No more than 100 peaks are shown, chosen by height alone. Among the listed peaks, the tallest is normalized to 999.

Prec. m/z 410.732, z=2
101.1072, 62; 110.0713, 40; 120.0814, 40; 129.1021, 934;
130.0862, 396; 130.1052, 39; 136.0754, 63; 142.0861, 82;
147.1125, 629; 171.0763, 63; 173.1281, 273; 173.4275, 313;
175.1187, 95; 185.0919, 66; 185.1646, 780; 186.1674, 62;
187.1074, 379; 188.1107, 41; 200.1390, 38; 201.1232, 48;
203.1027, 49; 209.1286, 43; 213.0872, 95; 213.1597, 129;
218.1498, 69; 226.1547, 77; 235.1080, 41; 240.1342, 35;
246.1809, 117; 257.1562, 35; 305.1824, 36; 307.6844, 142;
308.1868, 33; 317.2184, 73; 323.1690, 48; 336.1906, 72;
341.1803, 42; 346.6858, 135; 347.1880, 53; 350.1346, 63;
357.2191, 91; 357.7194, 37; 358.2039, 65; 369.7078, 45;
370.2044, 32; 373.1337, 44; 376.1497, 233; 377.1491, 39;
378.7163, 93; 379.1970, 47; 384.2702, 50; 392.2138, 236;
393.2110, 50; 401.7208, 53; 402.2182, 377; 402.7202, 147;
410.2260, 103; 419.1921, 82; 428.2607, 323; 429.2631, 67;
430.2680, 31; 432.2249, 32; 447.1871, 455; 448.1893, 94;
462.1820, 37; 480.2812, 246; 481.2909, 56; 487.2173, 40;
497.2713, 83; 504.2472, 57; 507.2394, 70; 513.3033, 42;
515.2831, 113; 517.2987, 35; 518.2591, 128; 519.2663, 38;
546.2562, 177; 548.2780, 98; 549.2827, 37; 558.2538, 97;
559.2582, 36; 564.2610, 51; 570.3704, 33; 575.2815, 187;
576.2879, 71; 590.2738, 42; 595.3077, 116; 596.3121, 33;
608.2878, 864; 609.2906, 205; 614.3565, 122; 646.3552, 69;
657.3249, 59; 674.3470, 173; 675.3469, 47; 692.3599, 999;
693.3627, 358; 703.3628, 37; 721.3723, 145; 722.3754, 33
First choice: KPDYAVK, probability 0.99
PTMs: none | Formula: C38H61N9O11 | Explained intensity: 50% | Cleavages seen: 6 of 6 | Precursor neutral mass: 819.449 Da | Residues whose order the peaks leave open: none
Peak labels: a1 at 101.1072, y1-H2O at 129.1021, y1-NH3 at 130.0862, y1-H2O M+1 at 130.1052, imm Y at 136.0754, y1 at 147.1125, b2-NH3 at 209.1286, b2 at 226.1547, y2 at 246.1809, y3 at 317.2184, b3-H2O at 323.1690, b3 at 341.1803, y6++ at 346.6858, y6++ M+1 at 347.1880, DYA internal at 350.1346, PDY internal at 376.1497, PDY internal M+1 at 377.1491, precursor-NH3++ at 402.2182, precursor-NH3++ M+1 at 402.7202, PDYA internal at 447.1871, PDYA internal M+1 at 448.1893, y4 at 480.2812, b4-NH3 at 487.2173, b4 at 504.2472, PDYAV internal at 546.2562, b5-NH3 at 558.2538, b5-NH3 M+1 at 559.2582, b5 at 575.2815, b5 M+1 at 576.2879, y5 at 595.3077, y5 M+1 at 596.3121, a6 at 646.3552, b6-NH3 at 657.3249, b6 at 674.3470, b6 M+1 at 675.3469, y6 at 692.3599, y6 M+1 at 693.3627

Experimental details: Recorded for this sample: material: cell lysate; treatment: vehicle (DMSO); time: 4 h. Digest: trypsin. MS used: Orbitrap Fusion.